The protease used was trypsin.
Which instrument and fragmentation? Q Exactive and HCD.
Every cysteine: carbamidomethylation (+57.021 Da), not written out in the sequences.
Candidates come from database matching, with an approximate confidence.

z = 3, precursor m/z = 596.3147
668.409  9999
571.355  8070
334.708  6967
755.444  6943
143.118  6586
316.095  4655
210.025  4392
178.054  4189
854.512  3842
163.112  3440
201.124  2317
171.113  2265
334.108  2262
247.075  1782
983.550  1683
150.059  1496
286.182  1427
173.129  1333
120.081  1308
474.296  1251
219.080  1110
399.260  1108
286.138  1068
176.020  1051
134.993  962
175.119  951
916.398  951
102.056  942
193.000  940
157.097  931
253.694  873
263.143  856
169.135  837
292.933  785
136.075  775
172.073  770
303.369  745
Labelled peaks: 668.409 -> y6, 571.355 -> y5, 334.708 -> y6²⁺, 755.444 -> y7, 143.118 -> a2, 854.512 -> y8, 201.124 -> internal-VT, 171.113 -> b2, 983.550 -> y9, 286.182 -> y5²⁺, 173.129 -> internal-VT-CO, 120.081 -> Imm-F, 286.138 -> b3, 175.119 -> y1, 916.398 -> b9-NH3, 102.056 -> Imm-E, 172.073 -> internal-GN
Peptide candidates:
1) GLDSFGNLEVSPPVTVR | near certain
Modifications: none
Formula: C79H127N21O26
Intensity explained: 63%
Backbone bonds with an ion: 8 of 16
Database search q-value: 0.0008
Organism: Homo sapiens
Observed mass: 1785.922 Da
Cleavage: one end was not made by the enzyme
Order taken from the database: G1-L2, S4-L8, P13-V16